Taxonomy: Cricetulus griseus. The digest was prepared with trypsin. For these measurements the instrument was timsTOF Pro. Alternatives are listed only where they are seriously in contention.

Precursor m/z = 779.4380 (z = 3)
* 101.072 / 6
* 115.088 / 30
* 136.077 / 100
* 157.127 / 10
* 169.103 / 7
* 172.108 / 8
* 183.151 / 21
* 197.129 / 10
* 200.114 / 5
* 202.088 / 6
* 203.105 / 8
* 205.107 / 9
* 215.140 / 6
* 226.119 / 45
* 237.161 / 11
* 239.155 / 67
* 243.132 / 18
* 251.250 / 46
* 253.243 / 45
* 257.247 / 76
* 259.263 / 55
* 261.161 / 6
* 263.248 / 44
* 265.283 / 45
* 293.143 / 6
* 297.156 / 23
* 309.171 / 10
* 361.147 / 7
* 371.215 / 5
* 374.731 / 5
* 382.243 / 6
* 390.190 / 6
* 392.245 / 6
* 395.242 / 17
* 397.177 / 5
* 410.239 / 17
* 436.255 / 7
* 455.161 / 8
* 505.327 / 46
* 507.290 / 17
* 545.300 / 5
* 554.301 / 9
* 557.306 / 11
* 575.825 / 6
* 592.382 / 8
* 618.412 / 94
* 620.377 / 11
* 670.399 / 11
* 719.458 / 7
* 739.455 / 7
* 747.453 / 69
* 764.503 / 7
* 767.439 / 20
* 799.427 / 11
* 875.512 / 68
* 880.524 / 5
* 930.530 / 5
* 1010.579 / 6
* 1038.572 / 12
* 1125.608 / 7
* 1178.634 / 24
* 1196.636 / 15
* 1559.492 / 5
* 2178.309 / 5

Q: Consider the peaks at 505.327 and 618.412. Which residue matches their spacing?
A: With a residue mass of 113.084, leucine or isoleucine (L/I) matches the gap of 113.085.

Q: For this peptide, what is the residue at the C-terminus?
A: It is leucine or isoleucine (L/I).

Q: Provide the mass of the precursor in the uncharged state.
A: In daltons, 2335.292, from (m/z − 1.00728) × 3.

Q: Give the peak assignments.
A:
101.072 imm. Q
136.077 imm. Y
243.132 y2-H2O
297.156 PQA internal
392.245 b1
410.239 LPQA internal
436.255 PLPQ internal
505.327 b2
507.290 PLPQA internal
557.306 PQAIF internal
618.412 b3
620.377 PLPQAI internal
719.458 a4
747.453 b4
875.512 b5
930.530 y8
1010.579 a6
1038.572 b6
1125.608 b7
1178.634 b8-H2O
1196.636 b8

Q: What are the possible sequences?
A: [TMTpro]-SLIEQYSAPLPQAIFLEL [firm]

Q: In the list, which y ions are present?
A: y8.

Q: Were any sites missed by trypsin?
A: There are none.

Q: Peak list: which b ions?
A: b1, b2, b3, b4, b5, b6, b7 and b8.

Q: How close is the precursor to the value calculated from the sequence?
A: The expected m/z is 779.4406, making the error -3.3 ppm.